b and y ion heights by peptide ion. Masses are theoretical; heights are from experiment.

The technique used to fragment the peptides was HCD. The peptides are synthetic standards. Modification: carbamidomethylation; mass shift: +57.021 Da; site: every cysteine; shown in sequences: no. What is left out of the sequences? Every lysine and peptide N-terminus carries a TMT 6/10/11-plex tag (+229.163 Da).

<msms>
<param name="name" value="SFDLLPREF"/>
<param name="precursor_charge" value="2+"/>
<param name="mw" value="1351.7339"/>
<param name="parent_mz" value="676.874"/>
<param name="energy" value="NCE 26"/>
<mz>317.202 464.271 529.813 548.283 579.298 594.335 661.367 692.382 774.451 805.466 889.478 1036.546</mz>
<intensity>6 4 19 14 100 17 7 18 91 47 4 7</intensity>
<ann>"b_1" "b_2" "b_7^2" "y_4" "b_3" "b_8^2" "y_5" "b_4" "y_6" "b_5" "y_7" "y_8"</ann>
</msms>

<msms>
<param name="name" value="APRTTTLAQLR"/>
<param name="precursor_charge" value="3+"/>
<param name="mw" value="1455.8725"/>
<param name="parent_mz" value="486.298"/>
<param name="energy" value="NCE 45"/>
<mz>175.119 277.684 288.203 328.208 378.732 398.260 416.262 429.256 452.267 485.798 487.299 521.316 585.346 600.383 701.430 802.478 857.504 903.526 970.588 1041.625</mz>
<intensity>100 8 12 1 3 21 8 33 2 22 37 16 7 20 15 10 6 11 2 2</intensity>
<ann>"y_1" "b_3^2" "y_2" "b_4^2" "b_5^2" "b_2" "y_3" "b_6^2" "y_8^2" "b_7^2" "y_4" "b_8^2" "b_9^2" "y_5" "y_6" "y_7" "b_6" "y_8" "b_7" "b_8"</ann>
</msms>

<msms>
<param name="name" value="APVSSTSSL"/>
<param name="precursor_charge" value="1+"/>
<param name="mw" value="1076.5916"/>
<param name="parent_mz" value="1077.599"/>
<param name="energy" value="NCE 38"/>
<mz>219.134 301.207 306.166 398.260 407.214 497.328 584.361 671.393 772.440 777.399 859.472 946.504</mz>
<intensity>4 100 2 24 1 29 21 13 8 6 6 3</intensity>
<ann>"y_2" "b_1" "y_3" "b_2" "y_4" "b_3" "b_4" "b_5" "b_6" "y_8" "b_7" "b_8"</ann>
</msms>

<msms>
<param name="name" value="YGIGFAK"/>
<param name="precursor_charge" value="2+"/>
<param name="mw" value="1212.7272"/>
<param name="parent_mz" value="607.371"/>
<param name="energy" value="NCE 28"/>
<mz>376.276 393.234 447.313 450.255 563.339 594.381 620.361 651.403 764.487 767.429 821.508 838.466</mz>
<intensity>33 59 24 24 64 17 19 100 14 14 63 13</intensity>
<ann>"y_1" "b_1" "y_2" "b_2" "b_3" "y_3" "b_4" "y_4" "y_5" "b_5" "y_6" "b_6"</ann>
</msms>

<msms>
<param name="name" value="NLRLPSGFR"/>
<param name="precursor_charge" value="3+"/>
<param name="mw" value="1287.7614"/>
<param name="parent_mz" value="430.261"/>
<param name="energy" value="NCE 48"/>
<mz>175.119 282.150 307.203 322.187 344.213 363.745 379.209 412.271 455.787 457.297 466.241 484.298 563.294 676.378</mz>
<intensity>49 4 26 4 100 3 8 2 2 31 23 1 30 7</intensity>
<ann>"y_1" "y_5^2" "b_3^2" "y_2" "b_1" "b_4^2" "y_3" "b_5^2" "b_6^2" "b_2" "y_4" "b_7^2" "y_5" "y_6"</ann>
</msms>

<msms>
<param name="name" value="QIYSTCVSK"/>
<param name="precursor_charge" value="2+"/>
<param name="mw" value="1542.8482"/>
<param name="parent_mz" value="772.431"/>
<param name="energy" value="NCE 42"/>
<mz>358.229 376.276 463.308 471.313 562.376 634.376 721.408 722.407 822.456 823.455 910.487 1073.550</mz>
<intensity>100 45 22 40 9 13 13 13 11 12 19 9</intensity>
<ann>"b_1" "y_1" "y_2" "b_2" "y_3" "b_3" "b_4" "y_4" "b_5" "y_5" "y_6" "y_7"</ann>
</msms>

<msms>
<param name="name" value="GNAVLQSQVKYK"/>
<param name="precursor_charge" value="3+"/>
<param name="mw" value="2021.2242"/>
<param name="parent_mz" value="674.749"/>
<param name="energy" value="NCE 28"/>
<mz>376.276 401.235 448.802 472.272 498.336 539.339 562.366 571.340 605.882 669.911 684.424 726.453 742.453 775.987 811.506 812.483 823.985 896.597</mz>
<intensity>60 20 40 40 40 80 40 80 60 40 60 60 100 20 20 40 40 40</intensity>
<ann>"y_1" "b_2" "y_3^2" "b_3" "y_4^2" "y_2" "y_5^2" "b_4" "y_6^2" "y_7^2" "b_5" "y_8^2" "b_10^2" "y_9^2" "y_10^2" "b_6" "b_11^2" "y_3"</ann>
</msms>

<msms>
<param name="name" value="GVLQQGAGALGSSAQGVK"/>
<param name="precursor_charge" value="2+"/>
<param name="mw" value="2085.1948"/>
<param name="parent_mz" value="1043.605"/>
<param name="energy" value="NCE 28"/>
<mz>287.192 376.276 386.260 475.344 499.344 532.366 627.403 660.424 731.461 755.461 794.436 812.483 818.493 850.978 883.520 900.512 905.525 940.541 962.547 1011.578 1075.631 1124.662 1146.668 1181.684 1203.689 1268.716 1274.727 1331.748 1355.748 1426.785 1459.807 1554.844 1587.865 1611.865 1700.949 1710.934</mz>
<intensity>11 100 42 14 53 54 56 25 18 57 5 21 19 4 44 2 18 21 72 43 39 45 12 11 39 13 12 46 9 9 20 13 10 4 7 16</intensity>
<ann>"b_1" "y_1" "b_2" "y_2" "b_3" "y_3" "b_4" "y_4" "y_5" "b_5" "y_15^2" "b_6" "y_6" "y_16^2" "b_7" "y_17^2" "y_7" "b_8" "y_8" "b_9" "y_9" "b_10" "y_10" "b_11" "y_11" "b_12" "y_12" "y_13" "b_13" "b_14" "y_14" "b_15" "y_15" "b_16" "y_16" "b_17"</ann>
</msms>

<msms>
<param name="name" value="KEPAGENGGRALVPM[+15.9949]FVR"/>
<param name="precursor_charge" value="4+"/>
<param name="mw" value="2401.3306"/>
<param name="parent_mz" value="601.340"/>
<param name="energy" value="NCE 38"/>
<mz>175.119 294.218 333.176 358.739 407.265 421.256 442.784 471.295 485.609 535.816 546.982 580.005 581.332 587.428 592.837 612.356 621.348 649.859 661.368 665.344 710.391 727.909 743.414 764.412 819.970 843.941 869.504</mz>
<intensity>100 25 6 100 12 12 12 12 38 31 19 69 31 6 19 25 12 19 19 19 6 19 6 6 6 12 19</intensity>
<ann>"y_1" "b_1^2" "y_5^2" "b_2^2" "b_3^2" "y_3" "b_4^2" "b_5^2" "b_10^3" "b_6^2" "b_12^3" "b_13^3" "y_10^2" "b_1" "b_7^2" "b_14^3" "b_8^2" "b_9^2" "b_15^3" "y_5" "b_16^3" "b_10^2" "b_17^3" "y_6" "b_12^2" "y_16^2" "b_13^2"</ann>
</msms>